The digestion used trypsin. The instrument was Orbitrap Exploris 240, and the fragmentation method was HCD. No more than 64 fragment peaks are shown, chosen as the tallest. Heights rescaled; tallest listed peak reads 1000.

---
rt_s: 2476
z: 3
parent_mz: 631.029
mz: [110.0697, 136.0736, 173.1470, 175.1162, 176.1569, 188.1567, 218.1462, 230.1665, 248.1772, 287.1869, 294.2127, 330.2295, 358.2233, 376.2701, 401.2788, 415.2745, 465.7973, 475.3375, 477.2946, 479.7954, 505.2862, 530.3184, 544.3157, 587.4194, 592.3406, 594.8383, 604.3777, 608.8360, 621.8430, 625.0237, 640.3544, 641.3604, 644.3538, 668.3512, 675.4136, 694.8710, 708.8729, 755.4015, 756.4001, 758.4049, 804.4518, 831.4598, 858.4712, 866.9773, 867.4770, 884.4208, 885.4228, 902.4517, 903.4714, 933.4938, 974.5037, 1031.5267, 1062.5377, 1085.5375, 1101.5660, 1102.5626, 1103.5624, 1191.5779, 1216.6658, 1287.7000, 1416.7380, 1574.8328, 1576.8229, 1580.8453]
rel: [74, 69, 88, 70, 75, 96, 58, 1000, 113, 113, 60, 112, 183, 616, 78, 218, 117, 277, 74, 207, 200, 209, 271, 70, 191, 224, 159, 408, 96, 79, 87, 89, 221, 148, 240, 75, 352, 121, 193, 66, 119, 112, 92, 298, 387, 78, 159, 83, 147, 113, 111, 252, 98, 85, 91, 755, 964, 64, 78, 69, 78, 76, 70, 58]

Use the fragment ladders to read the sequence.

Converting the precursor at m/z 631.029 (3+) to neutral mass gives 1890.065 Da.

y ladder from the C-terminus, baseline water + proton = 19.018:
y1 376.2701: +357.2523 = K(+229.16)
y2 475.3375: +99.0674 = V
y3 604.3777: +129.0402 = E
y4 675.4136: +71.0359 = A
y5 804.4518: +129.0382 = E
y6 933.4938: +129.0420 = E
y7 1062.5377: +129.0439 = E
y8 1191.5779: +129.0402 = E
The gap from the last y ion to the whole peptide (MH+) is 699.49, which corresponds to a gap that may be K(+229.16) + L/I, after taking off the terminal +229.16 (this step gives no order)

The b series is read from the N-terminus and starts from a proton (1.007):
b1 587.4194: +586.4121 = K(+229.16) with the terminal +229.16
b? 1216.6658: +629.2464 = a gap, left open
b? 1287.7000: +71.0342 = A
b? 1416.7380: +129.0380 = E
Final b -> MH+ less water: 456.32 = a gap that may be K(+229.16) + V (this step gives no order)

Given the precursor mass, the b ion at 587.4194 and the y ion at 1191.5779 break bonds that are 113.08 apart: L/I

The sequence assigned to this spectrum is [TMT6plex]-K[TMT6plex]LEEEEAEVK[TMT6plex], and its computed mass is 1890.092 Da. The mass differences alone cannot distinguish L from I.

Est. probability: 0.99
Fragment matches:
230.1665 intact tag
294.2127 b1(2+)
376.2701 y1
415.2745 b3(2+)
475.3375 y2
479.7954 b4(2+)
544.3157 b5(2+)
587.4194 b1
604.3777 y3
608.8360 b6(2+)
625.0237 precursor-H2O(3+)
644.3538 b7(2+)
675.4136 y4
708.8729 b8(2+)
758.4049 b9(2+)
804.4518 y5
933.4938 y6
1062.5377 y7
1191.5779 y8
1216.6658 b6
1287.7000 b7
1416.7380 b8